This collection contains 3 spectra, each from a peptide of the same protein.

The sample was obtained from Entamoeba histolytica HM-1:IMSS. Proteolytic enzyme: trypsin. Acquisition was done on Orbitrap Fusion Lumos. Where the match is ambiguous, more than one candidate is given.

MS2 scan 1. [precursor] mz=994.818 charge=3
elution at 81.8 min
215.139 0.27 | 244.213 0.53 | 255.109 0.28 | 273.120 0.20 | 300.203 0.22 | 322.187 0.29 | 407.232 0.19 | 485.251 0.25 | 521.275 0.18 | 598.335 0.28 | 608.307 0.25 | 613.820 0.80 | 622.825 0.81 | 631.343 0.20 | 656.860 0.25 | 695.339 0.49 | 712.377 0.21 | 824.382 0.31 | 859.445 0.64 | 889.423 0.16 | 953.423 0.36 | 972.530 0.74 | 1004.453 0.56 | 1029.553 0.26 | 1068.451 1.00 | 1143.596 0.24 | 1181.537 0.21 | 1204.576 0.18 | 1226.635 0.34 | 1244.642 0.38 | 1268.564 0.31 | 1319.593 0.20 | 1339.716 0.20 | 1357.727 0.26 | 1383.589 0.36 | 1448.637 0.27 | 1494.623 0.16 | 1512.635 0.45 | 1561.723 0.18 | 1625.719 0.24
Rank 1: LAHYINFIGNTLIEDSIDEESSNM[+15.9949]LK
Match confidence: confident, 99%
Identified fragments:
1068.45  y9
622.83  b11 2+
613.82  b11-H2O 2+
972.53  b8
859.45  b7
1004.45  y9-CH4SO
695.34  y6
1512.64  y13
1244.64  b11
953.42  y8
1383.59  y12
1226.64  b11-H2O
824.38  y7
1268.56  y11
322.19  b3
598.34  b5
255.11  int(GNT-H2O)
1448.64  y13-CH4SO
215.14  int(TL)
1357.73  b12
1029.55  b9
485.25  b4
608.31  y5
1625.72  y14
1143.60  b10
1181.54  y10
712.38  b6
1339.72  b12-H2O
273.12  int(GNT)
1319.59  y12-CH4SO
631.34  y6-CH4SO
407.23  y3
521.28  y4
1561.72  y14-CH4SO
1204.58  y11-CH4SO
889.42  y8-CH4SO
1494.62  y13-H2O

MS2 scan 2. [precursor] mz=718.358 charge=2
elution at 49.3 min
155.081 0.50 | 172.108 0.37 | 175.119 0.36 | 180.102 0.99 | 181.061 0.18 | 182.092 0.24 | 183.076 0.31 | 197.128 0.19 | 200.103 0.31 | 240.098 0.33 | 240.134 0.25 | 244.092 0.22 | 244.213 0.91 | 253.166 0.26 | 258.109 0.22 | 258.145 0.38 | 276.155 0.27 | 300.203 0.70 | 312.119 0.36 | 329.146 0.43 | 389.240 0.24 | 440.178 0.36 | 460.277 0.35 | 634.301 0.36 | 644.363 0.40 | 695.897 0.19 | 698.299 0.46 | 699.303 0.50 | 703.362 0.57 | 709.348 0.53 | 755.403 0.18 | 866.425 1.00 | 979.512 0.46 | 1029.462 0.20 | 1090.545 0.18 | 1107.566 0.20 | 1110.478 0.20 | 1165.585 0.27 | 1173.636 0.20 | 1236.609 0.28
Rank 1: QAEQLYNEALEK
Match confidence: confident, 99%
Identified fragments:
866.43  y7
703.36  y6
709.35  p-H2O 2+
979.51  y8
329.15  b3
258.15  y2-H2O
172.11  a2
312.12  b3-NH3
440.18  b4-NH3
460.28  y4
240.10  int(EQ-H2O)
200.10  b2
183.08  b2-NH3
1236.61  y10
276.16  y2
182.09  b2-H2O
389.24  y3
244.09  int(NE)
258.11  int(EQ)
1029.46  b9-H2O
1107.57  y9
1090.55  y9-NH3

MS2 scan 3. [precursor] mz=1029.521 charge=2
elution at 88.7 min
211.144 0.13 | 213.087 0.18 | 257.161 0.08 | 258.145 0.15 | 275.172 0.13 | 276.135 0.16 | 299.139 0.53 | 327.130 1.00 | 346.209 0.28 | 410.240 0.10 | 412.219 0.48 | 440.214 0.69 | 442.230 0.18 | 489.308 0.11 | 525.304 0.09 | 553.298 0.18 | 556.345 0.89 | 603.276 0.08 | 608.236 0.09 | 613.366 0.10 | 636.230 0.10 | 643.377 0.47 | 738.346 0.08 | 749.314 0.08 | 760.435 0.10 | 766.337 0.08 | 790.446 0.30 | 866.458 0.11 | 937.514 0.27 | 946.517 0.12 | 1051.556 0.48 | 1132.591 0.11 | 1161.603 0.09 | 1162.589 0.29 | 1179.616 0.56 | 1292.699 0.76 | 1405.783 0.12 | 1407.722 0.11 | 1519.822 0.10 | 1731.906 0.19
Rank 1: YYPDNIIQNFFSPLAQK
Match confidence: confident, 99%
Identified fragments:
327.13  b2
556.35  y5
1292.70  y11
440.21  int(PDNI)
1179.62  y10
299.14  a2
1051.56  y9
643.38  y6
790.45  y7
1162.59  y10-NH3
346.21  y3
937.51  y8
1731.91  y15
553.30  int(PDNII)
213.09  int(PD)
258.15  y2-NH3
211.14  int(PL)
275.17  y2
1405.78  y12
866.46  y15 2+
410.24  int(PLAQ)
1519.82  y13
636.23  b5-NH3
1161.60  y10-H2O
749.31  b6-NH3
738.35  a6
766.34  b6
257.16  y2-H2O

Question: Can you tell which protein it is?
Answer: Importin beta family protein 3 (EHI_098340, C4LXB7).

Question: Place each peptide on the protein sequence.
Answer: QAEQLYNEALEK (20-31), YYPDNIIQNFFSPLAQK (932-948), LAHYINFIGNTLIEDSIDEESSNMLK (1031-1056).

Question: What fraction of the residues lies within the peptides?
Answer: A total of 55 of 1097 residues (5%).